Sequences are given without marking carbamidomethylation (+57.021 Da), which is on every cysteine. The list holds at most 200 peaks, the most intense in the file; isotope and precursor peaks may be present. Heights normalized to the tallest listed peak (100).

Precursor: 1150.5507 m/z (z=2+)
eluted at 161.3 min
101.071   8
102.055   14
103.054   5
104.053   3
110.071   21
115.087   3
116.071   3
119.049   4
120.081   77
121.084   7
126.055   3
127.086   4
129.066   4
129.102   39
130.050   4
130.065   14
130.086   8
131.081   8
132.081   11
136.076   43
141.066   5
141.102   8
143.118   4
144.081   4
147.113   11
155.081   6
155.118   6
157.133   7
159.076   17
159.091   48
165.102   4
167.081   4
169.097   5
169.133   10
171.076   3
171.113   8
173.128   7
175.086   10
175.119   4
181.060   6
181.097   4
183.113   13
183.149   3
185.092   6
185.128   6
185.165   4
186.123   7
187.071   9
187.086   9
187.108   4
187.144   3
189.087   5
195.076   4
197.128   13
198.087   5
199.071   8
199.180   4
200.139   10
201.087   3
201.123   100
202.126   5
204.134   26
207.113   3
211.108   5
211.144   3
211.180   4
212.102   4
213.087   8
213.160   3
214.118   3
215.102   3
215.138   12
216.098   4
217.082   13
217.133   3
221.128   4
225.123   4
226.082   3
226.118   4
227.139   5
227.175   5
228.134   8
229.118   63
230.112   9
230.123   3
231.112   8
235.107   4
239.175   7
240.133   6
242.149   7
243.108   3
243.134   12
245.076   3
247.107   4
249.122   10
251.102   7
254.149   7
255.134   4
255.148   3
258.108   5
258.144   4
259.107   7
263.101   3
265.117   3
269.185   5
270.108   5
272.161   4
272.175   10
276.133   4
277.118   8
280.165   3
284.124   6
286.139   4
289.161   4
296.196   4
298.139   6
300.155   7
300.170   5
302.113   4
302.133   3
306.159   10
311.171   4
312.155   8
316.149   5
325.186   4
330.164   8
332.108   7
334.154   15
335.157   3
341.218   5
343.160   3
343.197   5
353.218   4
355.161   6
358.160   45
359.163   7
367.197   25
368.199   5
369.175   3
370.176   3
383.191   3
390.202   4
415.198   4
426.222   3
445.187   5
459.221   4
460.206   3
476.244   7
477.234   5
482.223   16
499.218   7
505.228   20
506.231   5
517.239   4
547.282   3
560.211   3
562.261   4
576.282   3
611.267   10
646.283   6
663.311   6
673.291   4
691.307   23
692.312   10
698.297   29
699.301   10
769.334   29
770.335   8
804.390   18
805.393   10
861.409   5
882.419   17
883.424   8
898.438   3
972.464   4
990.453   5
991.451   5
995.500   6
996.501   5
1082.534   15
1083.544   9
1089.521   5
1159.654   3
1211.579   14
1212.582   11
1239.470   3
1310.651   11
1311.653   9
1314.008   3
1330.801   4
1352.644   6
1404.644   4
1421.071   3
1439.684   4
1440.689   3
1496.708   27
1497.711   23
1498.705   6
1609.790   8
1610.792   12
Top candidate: DLEFWLGEVESLLASEDYGK
Match confidence: 99%
PTMs: none
Molecular formula: C105H154N22O36
Monoisotopic mass: 2299.0896 Da
Error: -1.2 ppm
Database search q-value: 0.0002
Protein match: BMA-SPC-1 (Bma-spc-1, A0A0H5S2L4)
Location: 1626-1645
Neutral mass: 2299.087 Da
Stretches of unproven order: D1-L2
Assigned peaks: 147.113 = y1 | 204.134 = y2 | 367.197 = y3 | 482.223 = y4 | 611.267 = y5 | 698.297 = y6 | 769.334 = y7 | 882.419 = y8 | 995.500 = y9 | 1082.534 = y10 | 1211.579 = y11 | 1310.651 = y12 | 1439.684 = y13 | 1496.708 = y14 | 1609.790 = y15 | 898.438 = y16(2+) | 229.118 = b2 | 358.160 = b3 | 505.228 = b4 | 691.307 = b5 | 804.390 = b6 | 861.409 = b7 | 990.453 = b8 | 1089.521 = b9 | 129.102 = y1-H2O | 130.086 = y1-NH3 | 186.123 = y2-H2O | 187.108 = y2-NH3 | 211.108 = b2-H2O | 673.291 = b5-H2O | 201.123 = a2 | 330.164 = a3 | 477.234 = a4 | 663.311 = a5 | 131.081 = internal AS-CO | 141.066 = internal AS-H2O | 143.118 = internal LG-CO | 157.133 = internal LA-CO | 159.076 = internal AS | 171.113 = internal LG | 185.128 = internal LA | 187.071 = internal GE | 189.087 = internal ES-CO | 199.071 = internal ES-H2O | 199.180 = internal LL-CO | 215.138 = internal LE-CO | 217.082 = internal ES | 225.123 = internal LE-H2O | 227.175 = internal LL | 243.134 = internal LE | 245.076 = internal ED | 249.122 = internal EF-CO | 254.149 = internal LAS-H2O | 259.107 = internal EF-H2O | 272.161 = internal LAS | 272.175 = internal WL-CO | 277.118 = internal EF | 286.139 = internal GEV | 298.139 = internal VES-H2O | 300.155 = internal LGE | 300.170 = internal WL | 306.159 = internal FW-CO | 316.149 = internal VES | 332.108 = internal SED | 334.154 = internal FW | 390.202 = internal LEF | 576.282 = internal LEFW | 102.055 = Imm-E | 120.081 = Imm-F | 136.076 = Imm-Y | 159.091 = Imm-W | 121.084 = Imm-F M+1 | 202.126 = a2 M+1 | 230.123 = b2 M+1 | 335.157 = internal FW M+1 | 359.163 = b3 M+1 | 368.199 = y3 M+1 | 506.231 = b4 M+1 | 692.312 = b5 M+1 | 699.301 = y6 M+1 | 770.335 = y7 M+1 | 805.393 = b6 M+1 | 883.424 = y8 M+1 | 991.451 = b8 M+1 | 996.501 = y9 M+1 | 1083.544 = y10 M+1 | 1212.582 = y11 M+1 | 1311.653 = y12 M+1 | 1440.689 = y13 M+1 | 1497.711 = y14 M+1 | 1498.705 = y14 M+2 | 1610.792 = y15 M+1

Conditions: Material from Brugia malayi was analysed. Sample details: material: microfilariae; time: microfilariae; treatment: PNGase F deglycosylation in 18O water; extract: total tryptic peptides (no enrichment). Proteins were cut into peptides with trypsin. Instrument: Q Exactive; fragmentation: HCD.